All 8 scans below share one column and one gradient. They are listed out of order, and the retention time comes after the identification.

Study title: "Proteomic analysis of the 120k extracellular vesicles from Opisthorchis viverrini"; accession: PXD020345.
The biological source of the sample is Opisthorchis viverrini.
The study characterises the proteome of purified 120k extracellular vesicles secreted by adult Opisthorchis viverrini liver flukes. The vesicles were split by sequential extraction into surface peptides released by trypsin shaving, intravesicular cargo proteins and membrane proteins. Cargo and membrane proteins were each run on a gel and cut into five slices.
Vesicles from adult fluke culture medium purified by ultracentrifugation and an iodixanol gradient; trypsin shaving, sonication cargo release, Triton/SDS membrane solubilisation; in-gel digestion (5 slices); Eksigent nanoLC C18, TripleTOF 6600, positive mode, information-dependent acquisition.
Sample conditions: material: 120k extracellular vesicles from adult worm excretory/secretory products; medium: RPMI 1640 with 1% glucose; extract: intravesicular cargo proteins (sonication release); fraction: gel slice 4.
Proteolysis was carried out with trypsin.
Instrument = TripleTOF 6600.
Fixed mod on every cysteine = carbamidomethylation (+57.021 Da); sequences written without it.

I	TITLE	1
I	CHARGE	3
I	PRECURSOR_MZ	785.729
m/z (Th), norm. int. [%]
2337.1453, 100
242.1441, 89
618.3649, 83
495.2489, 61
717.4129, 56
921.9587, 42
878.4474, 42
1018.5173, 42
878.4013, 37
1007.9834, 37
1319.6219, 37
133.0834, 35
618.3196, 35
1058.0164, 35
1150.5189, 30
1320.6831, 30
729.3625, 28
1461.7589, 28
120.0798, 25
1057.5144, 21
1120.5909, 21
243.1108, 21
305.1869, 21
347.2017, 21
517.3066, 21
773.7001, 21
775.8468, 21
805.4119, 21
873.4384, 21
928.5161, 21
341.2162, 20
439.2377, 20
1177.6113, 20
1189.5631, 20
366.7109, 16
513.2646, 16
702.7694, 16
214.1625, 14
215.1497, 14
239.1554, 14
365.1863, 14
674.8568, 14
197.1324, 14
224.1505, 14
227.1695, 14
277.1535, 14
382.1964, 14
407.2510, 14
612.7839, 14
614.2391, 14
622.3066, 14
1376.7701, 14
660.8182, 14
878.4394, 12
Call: QLVGDPHFLCGIDDAVTAVATR 0.99
Interpreted peaks:
242.1441 → b2
618.3649 → y6
495.2489 → b5-H2O
717.4129 → y7
921.9587 → y17++
1018.5173 → y10
1007.9834 → y19++
1319.6219 → b12-H2O
1058.0164 → y20++ isotope
1150.5189 → b10-NH3
729.3625 → b7-H2O
1461.7589 → y14
120.0798 → Imm-F
1057.5144 → y20++
347.2017 → y3
517.3066 → y5
775.8468 → b14-NH3++
873.4384 → y16++
341.2162 → b3
513.2646 → b5
365.1863 → b7-H2O++
612.7839 → b11++
660.8182 → b12-NH3++
Eluted at 34.9 min

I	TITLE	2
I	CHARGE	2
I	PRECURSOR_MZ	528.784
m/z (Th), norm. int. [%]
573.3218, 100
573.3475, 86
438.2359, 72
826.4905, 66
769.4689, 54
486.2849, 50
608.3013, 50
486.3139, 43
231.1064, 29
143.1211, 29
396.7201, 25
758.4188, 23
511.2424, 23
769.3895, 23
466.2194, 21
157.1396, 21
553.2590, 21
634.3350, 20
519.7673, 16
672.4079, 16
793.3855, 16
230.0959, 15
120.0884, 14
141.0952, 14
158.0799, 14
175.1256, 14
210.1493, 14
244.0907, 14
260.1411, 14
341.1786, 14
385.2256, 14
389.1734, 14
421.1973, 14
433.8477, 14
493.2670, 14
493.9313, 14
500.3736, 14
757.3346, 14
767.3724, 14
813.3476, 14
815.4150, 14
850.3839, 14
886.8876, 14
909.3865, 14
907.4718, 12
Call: ETGPVSPTLR 0.99
Interpreted peaks:
573.3475 → y5
826.4905 → y8
769.4689 → y7
486.3139 → y4
231.1064 → b2
769.3895 → b8
553.2590 → b6-H2O
672.4079 → y6
175.1256 → y1
385.2256 → y7++
Eluted at 17.4 min

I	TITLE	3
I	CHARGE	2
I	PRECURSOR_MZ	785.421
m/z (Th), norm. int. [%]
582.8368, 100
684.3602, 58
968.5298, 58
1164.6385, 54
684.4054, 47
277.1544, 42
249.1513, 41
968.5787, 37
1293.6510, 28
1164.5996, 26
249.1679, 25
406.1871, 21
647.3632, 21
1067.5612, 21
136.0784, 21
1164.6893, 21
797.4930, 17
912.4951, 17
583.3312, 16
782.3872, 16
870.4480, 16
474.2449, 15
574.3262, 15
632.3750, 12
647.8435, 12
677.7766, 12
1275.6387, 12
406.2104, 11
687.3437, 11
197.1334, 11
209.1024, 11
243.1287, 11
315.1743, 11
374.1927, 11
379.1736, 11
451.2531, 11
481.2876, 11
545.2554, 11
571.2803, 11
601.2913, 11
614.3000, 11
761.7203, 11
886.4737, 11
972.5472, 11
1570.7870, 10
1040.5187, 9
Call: YIEPVGNLPINGQR 0.99
Interpreted peaks:
582.8368 → y11++
684.3602 → y6
968.5298 → y9
1164.6385 → y11
277.1544 → b2
1293.6510 → y12
249.1679 → a2
406.1871 → b3
647.3632 → y12++
1067.5612 → y10
136.0784 → Imm-Y
797.4930 → y7
583.3312 → y11++ isotope
474.2449 → y4
574.3262 → y11-NH3++
1275.6387 → y12-H2O
886.4737 → b8
Eluted at 25.6 min

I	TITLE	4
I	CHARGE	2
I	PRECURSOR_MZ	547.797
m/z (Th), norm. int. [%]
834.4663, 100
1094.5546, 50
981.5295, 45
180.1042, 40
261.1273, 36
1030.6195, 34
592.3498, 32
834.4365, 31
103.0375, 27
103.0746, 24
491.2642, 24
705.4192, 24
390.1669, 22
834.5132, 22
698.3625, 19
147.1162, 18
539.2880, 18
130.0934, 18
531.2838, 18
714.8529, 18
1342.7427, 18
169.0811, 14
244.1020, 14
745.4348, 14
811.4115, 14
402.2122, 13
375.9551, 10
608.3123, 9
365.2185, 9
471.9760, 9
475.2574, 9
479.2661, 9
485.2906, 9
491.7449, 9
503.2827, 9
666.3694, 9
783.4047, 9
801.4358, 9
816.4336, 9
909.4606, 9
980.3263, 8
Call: IM[+15.9949]ELINAFK 0.99
Interpreted peaks:
834.4663 → y7
981.5295 → y8
261.1273 → b2
592.3498 → y5
491.2642 → y8++
705.4192 → y6
390.1669 → b3
147.1162 → y1
539.2880 → p-NH3++
365.2185 → y3
479.2661 → y4
783.4047 → b7-H2O
801.4358 → b7
816.4336 → y7-H2O
Eluted at 27.3 min

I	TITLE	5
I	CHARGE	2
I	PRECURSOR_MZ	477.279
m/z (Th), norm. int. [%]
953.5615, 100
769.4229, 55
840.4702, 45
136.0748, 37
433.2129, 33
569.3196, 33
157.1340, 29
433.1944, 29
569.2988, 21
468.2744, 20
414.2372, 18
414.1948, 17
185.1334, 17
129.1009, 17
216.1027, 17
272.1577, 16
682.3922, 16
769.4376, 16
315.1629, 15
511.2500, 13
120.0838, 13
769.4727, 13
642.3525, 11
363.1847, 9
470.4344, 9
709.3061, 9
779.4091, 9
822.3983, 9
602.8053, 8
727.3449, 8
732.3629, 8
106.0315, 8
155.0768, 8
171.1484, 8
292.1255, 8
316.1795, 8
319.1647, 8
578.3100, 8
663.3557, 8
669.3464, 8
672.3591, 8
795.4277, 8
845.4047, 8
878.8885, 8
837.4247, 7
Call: IASLTGVHR 0.99
Interpreted peaks:
953.5615 → p
840.4702 → y8
569.3196 → y5
157.1340 → a2
468.2744 → y4
185.1334 → b2
272.1577 → b3
682.3922 → y6
769.4376 → y7
Eluted at 15.2 min

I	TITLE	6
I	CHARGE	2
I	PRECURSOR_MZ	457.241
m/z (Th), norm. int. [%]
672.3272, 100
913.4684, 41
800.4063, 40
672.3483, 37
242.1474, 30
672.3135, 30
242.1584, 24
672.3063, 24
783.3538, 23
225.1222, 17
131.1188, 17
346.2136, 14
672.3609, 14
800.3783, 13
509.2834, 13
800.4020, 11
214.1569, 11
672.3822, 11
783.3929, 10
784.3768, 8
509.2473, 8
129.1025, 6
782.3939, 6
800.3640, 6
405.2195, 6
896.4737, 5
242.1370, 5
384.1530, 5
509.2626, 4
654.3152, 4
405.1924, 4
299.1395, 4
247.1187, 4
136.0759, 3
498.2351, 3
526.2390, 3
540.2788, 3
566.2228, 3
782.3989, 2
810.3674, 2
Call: IQYYGAAK 0.99
Interpreted peaks:
672.3272 → y6
913.4684 → p
242.1474 → b2
783.3538 → y7-NH3
225.1222 → b2-NH3
346.2136 → y4
800.4020 → y7
214.1569 → a2
129.1025 → y1-H2O
405.2195 → b3
384.1530 → int. YYG
509.2626 → y5
136.0759 → Imm-Y
Eluted at 15.3 min

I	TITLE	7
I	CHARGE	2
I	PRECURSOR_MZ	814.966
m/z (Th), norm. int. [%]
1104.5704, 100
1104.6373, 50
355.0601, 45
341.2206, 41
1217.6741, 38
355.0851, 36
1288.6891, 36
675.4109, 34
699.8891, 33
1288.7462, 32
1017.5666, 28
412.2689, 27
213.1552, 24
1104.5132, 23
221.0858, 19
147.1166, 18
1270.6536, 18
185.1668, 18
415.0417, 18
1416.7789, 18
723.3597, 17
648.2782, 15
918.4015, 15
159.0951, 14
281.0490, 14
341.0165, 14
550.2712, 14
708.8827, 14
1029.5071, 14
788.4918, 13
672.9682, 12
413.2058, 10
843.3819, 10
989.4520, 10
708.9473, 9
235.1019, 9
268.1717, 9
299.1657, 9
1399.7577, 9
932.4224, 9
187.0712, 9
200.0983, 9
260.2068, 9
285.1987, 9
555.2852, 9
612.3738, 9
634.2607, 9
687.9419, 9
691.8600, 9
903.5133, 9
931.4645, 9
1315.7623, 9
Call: LVQAISNDLSSQLLK 0.99
Interpreted peaks:
1104.5704 → y10
341.2206 → b3
1217.6741 → y11
1288.6891 → y12
675.4109 → y6
699.8891 → y13-H2O++
1017.5666 → y9
412.2689 → b4
213.1552 → b2
147.1166 → y1
185.1668 → a2
1416.7789 → y13
708.8827 → y13++
788.4918 → y7
1399.7577 → y13-NH3
260.2068 → y2
612.3738 → b6
903.5133 → y8
Eluted at 30.0 min

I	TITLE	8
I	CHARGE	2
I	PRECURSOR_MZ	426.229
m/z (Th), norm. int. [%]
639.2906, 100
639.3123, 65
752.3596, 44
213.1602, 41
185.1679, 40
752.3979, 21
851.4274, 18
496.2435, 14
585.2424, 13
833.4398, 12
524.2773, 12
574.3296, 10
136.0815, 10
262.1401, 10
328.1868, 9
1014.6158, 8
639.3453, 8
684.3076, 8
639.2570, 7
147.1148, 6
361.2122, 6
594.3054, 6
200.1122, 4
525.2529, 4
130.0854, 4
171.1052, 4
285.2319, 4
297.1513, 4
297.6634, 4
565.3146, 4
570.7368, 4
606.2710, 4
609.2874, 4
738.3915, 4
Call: VLDYVDK 0.99
Interpreted peaks:
639.2906 → y5
213.1602 → b2
185.1679 → a2
752.3979 → y6
524.2773 → y4
262.1401 → y2
328.1868 → b3
147.1148 → y1
361.2122 → y3
130.0854 → y1-NH3
Eluted at 17.5 min